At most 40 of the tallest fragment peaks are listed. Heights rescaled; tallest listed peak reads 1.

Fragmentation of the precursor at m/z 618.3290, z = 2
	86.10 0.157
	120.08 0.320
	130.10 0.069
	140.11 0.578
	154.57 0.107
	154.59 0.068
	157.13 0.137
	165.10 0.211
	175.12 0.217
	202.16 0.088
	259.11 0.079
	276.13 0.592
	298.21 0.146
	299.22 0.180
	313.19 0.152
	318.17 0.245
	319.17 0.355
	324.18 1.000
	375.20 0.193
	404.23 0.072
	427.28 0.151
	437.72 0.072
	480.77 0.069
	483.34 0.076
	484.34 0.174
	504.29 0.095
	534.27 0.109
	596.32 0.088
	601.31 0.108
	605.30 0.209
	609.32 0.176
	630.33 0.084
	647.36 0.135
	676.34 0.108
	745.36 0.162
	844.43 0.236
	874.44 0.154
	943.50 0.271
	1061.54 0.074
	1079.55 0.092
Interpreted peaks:
ion	m/z
y_1	175.12
y_4	404.23
y_6	647.36
y_6²⁺	324.18
y_9²⁺	480.77
b_2	276.13
b_3	375.20
b_6	676.34
b_10	1061.54
y_6-NH3	630.33
y_7-NH3	745.36
y_8-NH3	844.43
y_9-NH3	943.50
b_2-NH3	259.11
precursor-H2O²⁺	609.32
imm(F)	120.08
Candidate: FQVVDSRATGR
Est. probability: 99%
Molecular formula: C52H86N18O17
Theoretical neutral mass: 1234.6418 Da
Explained intensity: 50%
Bonds covered: 6 of 10
From protein: 3-mercaptopyruvate sulfurtransferase (MPST, P25325)
Neutral mass: 1234.643 Da

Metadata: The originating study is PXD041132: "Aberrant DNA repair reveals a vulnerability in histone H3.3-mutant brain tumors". Sample source (organism): Homo sapiens. The sample: strain: U2OS; material: cells (histone gel bands from total extract). Protease: trypsin. Fragmentation was carried out by HCD, with Q Exactive HF as the instrument.